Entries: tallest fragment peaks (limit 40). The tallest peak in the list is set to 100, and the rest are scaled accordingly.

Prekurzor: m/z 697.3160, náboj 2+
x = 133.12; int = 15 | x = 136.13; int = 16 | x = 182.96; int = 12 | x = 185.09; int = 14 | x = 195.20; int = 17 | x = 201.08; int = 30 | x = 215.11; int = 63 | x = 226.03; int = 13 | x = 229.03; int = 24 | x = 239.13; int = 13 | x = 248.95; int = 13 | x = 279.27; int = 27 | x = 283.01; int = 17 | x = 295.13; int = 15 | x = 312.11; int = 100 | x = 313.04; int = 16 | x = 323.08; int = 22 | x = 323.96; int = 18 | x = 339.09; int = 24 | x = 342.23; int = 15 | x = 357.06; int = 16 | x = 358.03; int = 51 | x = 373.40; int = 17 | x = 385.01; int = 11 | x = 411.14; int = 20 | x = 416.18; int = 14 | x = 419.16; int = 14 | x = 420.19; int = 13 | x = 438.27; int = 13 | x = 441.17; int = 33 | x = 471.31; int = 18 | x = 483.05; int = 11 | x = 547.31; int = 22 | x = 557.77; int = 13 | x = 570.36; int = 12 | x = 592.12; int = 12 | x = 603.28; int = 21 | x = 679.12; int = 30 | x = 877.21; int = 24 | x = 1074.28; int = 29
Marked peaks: a2 (201.08); y2 (215.11); b2 (229.03); y3-NH3 (295.13); y3 (312.11); b3 (358.03); y4 (441.17); b4 (471.31); b5 (570.36)
Interpretation: DLEIVLCS(ph)EPPV - high
Formula: C58H97N12O23PS
Intensity explained: 39%
Bonds covered: 7 of 11
Protein match: Calretinin (Calb2, Q08331)
Species: Mus musculus
Measured neutral mass: 1392.617 Da
Order not shown by the fragments: D1-L2, L6-S8, P11-V12

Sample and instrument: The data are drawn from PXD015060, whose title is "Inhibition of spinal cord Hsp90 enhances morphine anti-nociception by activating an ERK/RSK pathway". The sample derives from Mus musculus. Experimental condition: material: spinal cord lysate; extract: SDS-PAGE gel slice, in-gel trypsin digest. For these measurements the instrument was Orbitrap Fusion Lumos. Fragment m/z values are accurate only to about 0.5.